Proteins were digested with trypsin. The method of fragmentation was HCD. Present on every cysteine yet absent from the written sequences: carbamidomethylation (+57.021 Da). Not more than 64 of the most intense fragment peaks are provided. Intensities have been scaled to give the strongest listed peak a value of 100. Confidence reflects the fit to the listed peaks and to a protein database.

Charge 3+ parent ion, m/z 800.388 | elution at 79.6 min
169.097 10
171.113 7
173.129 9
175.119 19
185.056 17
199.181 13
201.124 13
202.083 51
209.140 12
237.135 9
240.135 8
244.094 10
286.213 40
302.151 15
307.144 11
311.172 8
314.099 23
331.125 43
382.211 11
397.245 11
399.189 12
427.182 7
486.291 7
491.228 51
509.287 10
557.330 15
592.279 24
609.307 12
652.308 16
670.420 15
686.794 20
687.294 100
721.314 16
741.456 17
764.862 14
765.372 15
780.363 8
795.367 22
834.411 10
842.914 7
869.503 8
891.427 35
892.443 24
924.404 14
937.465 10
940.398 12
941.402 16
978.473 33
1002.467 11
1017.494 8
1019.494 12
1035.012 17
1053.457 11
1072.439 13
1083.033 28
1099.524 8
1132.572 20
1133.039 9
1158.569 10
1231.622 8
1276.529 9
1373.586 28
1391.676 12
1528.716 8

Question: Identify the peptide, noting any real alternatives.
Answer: SNELGDVGVHCVLQGLQ(deam)TPSCK
Estimated confidence: 0.90

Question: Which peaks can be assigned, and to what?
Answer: {"LG internal": 171.113, "b2-NH3": 185.056, "b2": 202.083, "VH-CO internal": 209.140, "VH internal": 237.135, "NE internal": 244.094, "y2": 307.144, "b3-NH3": 314.099, "b3": 331.125, "b4-NH3": 427.182, "y4": 491.228, "y5": 592.279, "y6": 721.314, "y13^2": 764.862, "y7": 834.411, "y15^2": 842.914, "y8": 891.427, "y16^2": 892.443, "y18^2": 978.473, "y9-NH3": 1002.467, "y9": 1019.494, "y19^2": 1035.012, "y20^2": 1099.524, "y10": 1132.572, "y11": 1231.622, "y12": 1391.676, "y13": 1528.716}

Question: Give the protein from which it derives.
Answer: Ribonuclease inhibitor (RNH1, P13489), residues 65 to 86.

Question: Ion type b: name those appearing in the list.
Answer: b2 and b3.

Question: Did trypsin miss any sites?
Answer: It has none.

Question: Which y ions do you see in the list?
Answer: y2, y4, y5, y6, y7, y8, y9, y10, y11, y12, y13, y15, y16, y18, y19 and y20.